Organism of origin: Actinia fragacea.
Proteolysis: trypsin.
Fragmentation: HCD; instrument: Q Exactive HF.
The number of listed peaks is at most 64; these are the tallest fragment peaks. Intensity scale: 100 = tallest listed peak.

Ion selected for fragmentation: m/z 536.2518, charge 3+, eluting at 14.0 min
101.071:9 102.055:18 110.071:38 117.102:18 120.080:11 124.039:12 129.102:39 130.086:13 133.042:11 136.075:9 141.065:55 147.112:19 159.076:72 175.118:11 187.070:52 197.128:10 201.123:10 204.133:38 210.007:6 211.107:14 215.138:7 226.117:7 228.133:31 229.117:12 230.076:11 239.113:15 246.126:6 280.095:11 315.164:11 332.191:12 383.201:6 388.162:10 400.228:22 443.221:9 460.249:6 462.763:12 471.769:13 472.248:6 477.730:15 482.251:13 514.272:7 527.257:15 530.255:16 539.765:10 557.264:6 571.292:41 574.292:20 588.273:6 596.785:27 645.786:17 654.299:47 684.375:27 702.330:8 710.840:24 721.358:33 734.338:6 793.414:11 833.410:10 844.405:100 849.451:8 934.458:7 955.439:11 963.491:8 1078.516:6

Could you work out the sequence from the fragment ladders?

The precursor, m/z 536.2518 with charge state 3+, has neutral mass 1605.734 Da.

The y series goes from the C-terminus, and its starting value is water plus a proton (19.018):
y1 147.112: +128.094 = K
y2 204.133: +57.021 = G
y3 332.191: +128.058 = Q
y4 460.249: +128.058 = Q
y5 574.292: +114.043 = N
y6 721.358: +147.066 = F
y7 849.451: +128.093 = K
y8 963.491: +114.040 = N
y9 1078.516: +115.025 = D
From the end of the y ladder to the whole peptide (MH+): 528.22 = residues left unassigned

So far the sequence reads <528.22>DNKFNQQGK, with masses in place of the unread parts.

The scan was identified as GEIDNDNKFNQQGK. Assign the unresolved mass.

528.22 Da is GEIDN, whose residues add up to 528.218.
The peptide's calculated mass is 1605.738 Da.

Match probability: 99%
Assigned peaks:
immonium Q	101.071
immonium E	102.055
immonium F	120.080
y1-H2O	129.102
y1-NH3	130.086
y1	147.112
a2	159.076
b2	187.070
internal ID-CO	201.123
y2	204.133
internal ID	229.117
internal DN	230.076
y3-NH3	315.164
y3	332.191
y4-NH3	443.221
y4	460.249
y8++	482.251
y9++	539.765
y5-NH3	557.264
y5	574.292
y10-NH3++	588.273
y10++	596.785
y11-NH3++	645.786
y11++	654.299
y12-NH3++	702.330
y12++	710.840
y6	721.358
y7	849.451
y8	963.491
y9	1078.516